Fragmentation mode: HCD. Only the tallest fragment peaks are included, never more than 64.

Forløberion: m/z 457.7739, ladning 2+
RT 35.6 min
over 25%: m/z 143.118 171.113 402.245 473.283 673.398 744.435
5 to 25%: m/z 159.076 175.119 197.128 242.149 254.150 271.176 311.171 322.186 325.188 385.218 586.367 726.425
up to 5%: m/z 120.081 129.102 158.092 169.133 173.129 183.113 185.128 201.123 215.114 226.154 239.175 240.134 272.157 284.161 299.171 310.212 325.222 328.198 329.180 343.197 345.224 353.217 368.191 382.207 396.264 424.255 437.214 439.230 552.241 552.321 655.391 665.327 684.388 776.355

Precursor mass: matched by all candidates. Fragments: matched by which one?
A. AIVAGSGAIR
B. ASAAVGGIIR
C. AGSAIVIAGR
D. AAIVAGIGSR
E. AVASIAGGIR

AVASIAGGIR, listed as E. The b and y ions that match come to 2 for A, 2 for B, 1 for C, 1 for D and 10 for E.

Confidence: 99%
Fragment annotation: 143.12: a2+, 744.44: y8+, 473.28: y5+, 171.11: b2+, 673.40: y7+, 402.25: y4+, 586.37: y6+, 175.12: y1+, 311.17: b4-H2O+, 242.15: b3+, 726.43: y8-H2O+, 271.18: y2-NH3+, 385.22: y4-NH3+, 159.08: internal AS, 329.18: b4+, 328.20: y3-NH3+, 345.22: y3+, 343.20: internal ASIA, 173.13: internal SI-CO, 424.26: b5-H2O+, 158.09: y1-NH3+, 299.17: internal IAGG, 185.13: internal IA, 183.11: internal SI-H2O, 201.12: internal SI, 655.39: y7-H2O+